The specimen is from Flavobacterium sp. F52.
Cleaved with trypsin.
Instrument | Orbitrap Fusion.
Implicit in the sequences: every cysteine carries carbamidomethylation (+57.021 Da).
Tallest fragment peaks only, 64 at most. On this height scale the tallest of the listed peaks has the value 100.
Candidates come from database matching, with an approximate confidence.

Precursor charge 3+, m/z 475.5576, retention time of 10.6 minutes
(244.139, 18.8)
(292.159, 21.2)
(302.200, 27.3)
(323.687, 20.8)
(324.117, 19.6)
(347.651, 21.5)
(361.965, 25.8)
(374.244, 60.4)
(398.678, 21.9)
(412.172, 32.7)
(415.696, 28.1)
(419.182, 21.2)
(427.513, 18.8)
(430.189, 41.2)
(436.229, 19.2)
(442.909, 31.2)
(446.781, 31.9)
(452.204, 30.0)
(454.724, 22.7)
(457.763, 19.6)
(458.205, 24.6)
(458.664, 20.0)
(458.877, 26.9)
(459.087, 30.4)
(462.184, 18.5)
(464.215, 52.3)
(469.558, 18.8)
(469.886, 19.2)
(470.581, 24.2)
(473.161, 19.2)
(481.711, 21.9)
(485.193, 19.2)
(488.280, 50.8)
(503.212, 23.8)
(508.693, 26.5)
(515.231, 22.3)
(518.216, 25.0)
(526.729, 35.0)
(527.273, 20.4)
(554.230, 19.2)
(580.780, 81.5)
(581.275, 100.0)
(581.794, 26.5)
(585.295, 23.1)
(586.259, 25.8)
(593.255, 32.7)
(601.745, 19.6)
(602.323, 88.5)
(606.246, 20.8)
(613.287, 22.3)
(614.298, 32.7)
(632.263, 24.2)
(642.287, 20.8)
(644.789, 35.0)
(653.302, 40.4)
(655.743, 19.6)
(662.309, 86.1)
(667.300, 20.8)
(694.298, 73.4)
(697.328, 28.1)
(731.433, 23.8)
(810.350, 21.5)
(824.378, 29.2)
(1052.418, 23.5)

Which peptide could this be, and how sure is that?
TYKGEDENNINK (0.99)

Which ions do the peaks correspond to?
347.651 → b6^2
374.244 → y3
412.172 → b7^2
430.189 → KGED internal
469.558 → prec-H2O^3
469.886 → prec-NH3^3
473.161 → DENN internal
488.280 → y4
580.780 → y10^2
585.295 → y5-NH3
602.323 → y5
653.302 → y11-H2O^2
662.309 → y11^2
694.298 → b6

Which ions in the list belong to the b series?
b6 and b7.